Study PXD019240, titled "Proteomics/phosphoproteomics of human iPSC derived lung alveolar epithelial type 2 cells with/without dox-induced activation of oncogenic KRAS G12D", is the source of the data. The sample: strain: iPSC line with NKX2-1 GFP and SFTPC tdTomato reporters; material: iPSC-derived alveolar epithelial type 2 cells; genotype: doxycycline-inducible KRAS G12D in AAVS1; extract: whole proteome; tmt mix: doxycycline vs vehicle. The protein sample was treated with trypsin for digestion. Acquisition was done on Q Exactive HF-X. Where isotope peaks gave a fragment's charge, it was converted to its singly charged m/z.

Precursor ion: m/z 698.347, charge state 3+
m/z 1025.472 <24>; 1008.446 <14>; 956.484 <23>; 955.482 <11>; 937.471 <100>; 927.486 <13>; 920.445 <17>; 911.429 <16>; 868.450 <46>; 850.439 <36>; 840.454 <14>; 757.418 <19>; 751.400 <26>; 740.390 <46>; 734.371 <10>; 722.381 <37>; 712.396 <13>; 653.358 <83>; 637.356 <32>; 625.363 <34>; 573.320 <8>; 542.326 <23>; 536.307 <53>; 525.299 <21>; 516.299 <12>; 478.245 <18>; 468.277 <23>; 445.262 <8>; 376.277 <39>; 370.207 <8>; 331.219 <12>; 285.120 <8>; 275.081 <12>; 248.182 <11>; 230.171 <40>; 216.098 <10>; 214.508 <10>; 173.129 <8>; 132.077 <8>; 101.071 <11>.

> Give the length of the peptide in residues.
Its length is 14 residues.

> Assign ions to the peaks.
[(376.28, "y1 +K[TMT6plex]"), (536.31, "y2 +C[Carbamidomethyl]"), (637.36, "y3 +T"), (751.40, "y4 +N"), (911.43, "y5 +C[Carbamidomethyl]"), (1025.47, "y6 +N"), (331.22, "b1 +[TMT6plex]-T"), (468.28, "b2 +H"), (525.30, "b3 +G"), (653.36, "b4 +Q"), (740.39, "b5 +S"), (868.45, "b6 +Q"), (955.48, "b7 +S"), (478.25, "b7²⁺"), (734.37, "y4-NH3"), (1008.45, "y6-NH3"), (722.38, "b5-H2O"), (850.44, "b6-H2O"), (937.47, "b7-H2O"), (625.36, "a4"), (712.40, "a5"), (840.45, "a6"), (927.49, "a7"), (216.10, "QS internal"), (275.08, "NC[Carbamidomethyl] internal"), (101.07, "imm Q"), (230.17, "tag ion")]

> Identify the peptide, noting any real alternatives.
[TMT6plex]-THGQSQSINC[Carbamidomethyl]NTC[Carbamidomethyl]K[TMT6plex] (confidence 99%)

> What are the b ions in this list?
b1, b2, b3, b4, b5, b6 and b7.